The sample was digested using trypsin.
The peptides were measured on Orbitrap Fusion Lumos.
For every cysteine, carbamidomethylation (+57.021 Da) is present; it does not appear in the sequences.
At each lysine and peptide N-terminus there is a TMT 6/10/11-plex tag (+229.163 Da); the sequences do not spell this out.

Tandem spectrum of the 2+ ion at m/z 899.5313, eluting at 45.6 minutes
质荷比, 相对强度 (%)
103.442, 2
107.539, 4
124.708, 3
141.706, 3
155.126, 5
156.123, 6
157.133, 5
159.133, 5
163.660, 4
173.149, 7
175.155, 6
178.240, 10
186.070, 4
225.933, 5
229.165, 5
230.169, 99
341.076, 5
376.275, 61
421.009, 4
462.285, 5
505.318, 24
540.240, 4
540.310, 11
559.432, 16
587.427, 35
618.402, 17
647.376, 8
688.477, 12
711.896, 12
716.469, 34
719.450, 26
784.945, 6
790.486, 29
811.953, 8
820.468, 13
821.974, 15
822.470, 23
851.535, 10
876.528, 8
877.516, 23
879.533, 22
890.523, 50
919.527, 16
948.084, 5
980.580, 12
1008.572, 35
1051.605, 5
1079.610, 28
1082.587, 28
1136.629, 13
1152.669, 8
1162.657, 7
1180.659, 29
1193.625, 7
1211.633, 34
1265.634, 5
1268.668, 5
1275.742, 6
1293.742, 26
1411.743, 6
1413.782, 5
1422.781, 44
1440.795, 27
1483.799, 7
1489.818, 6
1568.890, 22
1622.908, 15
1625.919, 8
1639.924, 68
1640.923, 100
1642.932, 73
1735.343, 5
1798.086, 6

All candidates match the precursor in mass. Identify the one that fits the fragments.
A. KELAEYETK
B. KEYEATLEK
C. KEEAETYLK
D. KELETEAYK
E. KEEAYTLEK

B, i.e. KEYEATLEK.

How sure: secure
Fragment ions:
mz,ion
230.169,tag ion
376.275,y(1)
505.318,y(2)
540.310,b(5) 2+
559.432,a(1)
587.427,b(1)
618.402,y(3)
647.376,b(7) 2+
688.477,a(2)
711.896,b(8) 2+
716.469,b(2)
719.450,y(4)
790.486,y(5)
851.535,a(3)
879.533,b(3)
890.523,parent-H2O 2+
919.527,y(6)
980.580,a(4)
1008.572,b(4)
1079.610,b(5)
1082.587,y(7)
1152.669,a(6)
1162.657,b(6)-H2O
1180.659,b(6)
1193.625,y(8)-H2O
1211.633,y(8)
1275.742,b(7)-H2O
1293.742,b(7)
1422.781,b(8)